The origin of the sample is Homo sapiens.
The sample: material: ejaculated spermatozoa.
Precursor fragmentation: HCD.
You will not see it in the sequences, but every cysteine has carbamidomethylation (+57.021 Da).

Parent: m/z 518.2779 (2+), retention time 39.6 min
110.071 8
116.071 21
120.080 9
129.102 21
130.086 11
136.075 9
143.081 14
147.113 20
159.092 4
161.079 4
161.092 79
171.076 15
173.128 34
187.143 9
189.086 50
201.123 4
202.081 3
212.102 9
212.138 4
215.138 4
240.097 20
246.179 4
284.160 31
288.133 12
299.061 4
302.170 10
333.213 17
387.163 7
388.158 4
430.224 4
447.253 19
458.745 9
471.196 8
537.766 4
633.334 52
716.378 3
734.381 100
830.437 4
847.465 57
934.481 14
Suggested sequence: TSLTWNSVK
Chance of being right: 0.99
Could also be: n/a
Monoisotopic mass: 1034.5397 Da; Mass error: +1.5 ppm; Protein: Lactotransferrin (LTF, P02788); Protein positions: 465-473; Protein's organism: Homo sapiens; Observed mass: 1034.541 Da; Order taken from the database: T1-S2
Labelled peaks: {"y1-H2O": 129.102, "y1-NH3": 130.086, "y1": 147.113, "immonium W": 159.092, "a2": 161.092, "b2-H2O": 171.076, "int(SL-CO)": 173.128, "int(LT-CO)": 187.143, "b2": 189.086, "int(SL)": 201.123, "int(NS)": 202.081, "int(LT)": 215.138, "y2": 246.179, "b3-H2O": 284.160, "int(TW)": 288.133, "b3": 302.170, "y3": 333.213, "int(WNS)": 388.158, "y4-NH3": 430.224, "y4": 447.253, "y8-H2O++": 458.745, "y5": 633.334, "y6-H2O": 716.378, "y6": 734.381, "y7-NH3": 830.437, "y7": 847.465}